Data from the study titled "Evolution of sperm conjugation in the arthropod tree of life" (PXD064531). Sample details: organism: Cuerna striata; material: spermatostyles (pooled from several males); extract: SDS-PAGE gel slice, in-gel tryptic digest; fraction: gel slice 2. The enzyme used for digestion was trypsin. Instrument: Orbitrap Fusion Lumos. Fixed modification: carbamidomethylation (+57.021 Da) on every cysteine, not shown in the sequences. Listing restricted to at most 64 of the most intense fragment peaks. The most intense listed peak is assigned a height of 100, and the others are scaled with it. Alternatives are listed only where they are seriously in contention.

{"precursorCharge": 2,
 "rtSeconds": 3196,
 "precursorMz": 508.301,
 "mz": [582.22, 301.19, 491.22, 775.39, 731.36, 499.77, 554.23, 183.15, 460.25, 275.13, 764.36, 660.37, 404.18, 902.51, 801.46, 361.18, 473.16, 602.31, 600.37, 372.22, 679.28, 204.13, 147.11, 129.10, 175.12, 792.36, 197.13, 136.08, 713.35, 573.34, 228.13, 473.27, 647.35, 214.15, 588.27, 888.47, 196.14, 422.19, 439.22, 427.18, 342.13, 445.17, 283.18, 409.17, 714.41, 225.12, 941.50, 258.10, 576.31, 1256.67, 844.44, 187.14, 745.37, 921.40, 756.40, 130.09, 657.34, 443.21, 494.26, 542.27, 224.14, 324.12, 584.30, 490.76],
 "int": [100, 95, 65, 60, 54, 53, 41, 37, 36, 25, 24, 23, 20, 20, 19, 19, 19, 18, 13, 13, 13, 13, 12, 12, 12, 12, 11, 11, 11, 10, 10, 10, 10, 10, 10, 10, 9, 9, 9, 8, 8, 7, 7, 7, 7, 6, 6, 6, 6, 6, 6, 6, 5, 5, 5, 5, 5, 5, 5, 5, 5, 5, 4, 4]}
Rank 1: LTSAHFVLK (prob. 0.90)
Theoretical neutral mass: 1014.5862 Da; Intensity explained: 9%; Cleavages seen: 5 of 8; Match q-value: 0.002; Order not fixed by the main ion series: S3-F6
Labelled peaks:
147.11 y1
801.46 y7
902.51 y8
657.34 b6
756.40 b7
129.10 y1-H2O
130.09 y1-NH3
197.13 b2-H2O
187.14 a2